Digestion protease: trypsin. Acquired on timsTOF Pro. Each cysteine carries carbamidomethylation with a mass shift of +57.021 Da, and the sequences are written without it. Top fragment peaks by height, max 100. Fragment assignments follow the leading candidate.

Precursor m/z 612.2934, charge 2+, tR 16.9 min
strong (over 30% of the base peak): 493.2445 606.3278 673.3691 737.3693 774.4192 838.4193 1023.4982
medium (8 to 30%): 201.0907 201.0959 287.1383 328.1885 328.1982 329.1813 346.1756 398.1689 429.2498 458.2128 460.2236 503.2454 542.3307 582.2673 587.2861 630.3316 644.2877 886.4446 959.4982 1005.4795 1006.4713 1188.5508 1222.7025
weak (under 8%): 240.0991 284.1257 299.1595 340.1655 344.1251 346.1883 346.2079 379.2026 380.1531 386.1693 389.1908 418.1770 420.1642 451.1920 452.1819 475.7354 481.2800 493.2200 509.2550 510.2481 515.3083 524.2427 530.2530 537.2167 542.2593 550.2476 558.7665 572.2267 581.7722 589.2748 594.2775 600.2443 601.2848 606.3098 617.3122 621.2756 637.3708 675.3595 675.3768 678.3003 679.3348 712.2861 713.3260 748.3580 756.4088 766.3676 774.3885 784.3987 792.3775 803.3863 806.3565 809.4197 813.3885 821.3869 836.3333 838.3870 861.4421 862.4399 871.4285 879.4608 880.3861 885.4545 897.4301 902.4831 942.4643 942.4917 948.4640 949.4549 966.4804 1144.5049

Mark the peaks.
346.2079 y3 +QAK, 493.2445 y4 +M[Oxidation], 606.3278 y5 +L, 737.3693 y6 +M, 838.4193 y7 +T, 966.4804 y8 +Q, 1023.4982 y9 +G, 201.0907 b2 +AE, 386.1693 b4 +GQ, 328.1982 y3-H2O, 329.1813 y3-NH3, 429.2498 y4-CH4SO, 542.3307 y5-CH4SO, 673.3691 y6-CH4SO, 774.4192 y7-CH4SO, 821.3869 y7-NH3, 902.4831 y8-CH4SO, 948.4640 y8-H2O, 949.4549 y8-NH3, 959.4982 y9-CH4SO, 1005.4795 y9-H2O, 1006.4713 y9-NH3, 503.2454 y9-H2O^2, 240.0991 b3-H2O, 600.2443 b6-H2O, 713.3260 b7-H2O, 287.1383 GQT internal, 418.1770 GQTM internal, 460.2236 LM[Oxidation]QA internal

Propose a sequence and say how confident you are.
* AEGQTMLM[Oxidation]QAK, high

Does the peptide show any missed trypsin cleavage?
Count: 0.

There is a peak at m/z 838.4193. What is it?
m/z 838.4193, ion y7, the last 7 residues (TMLMQAK), charge 1+.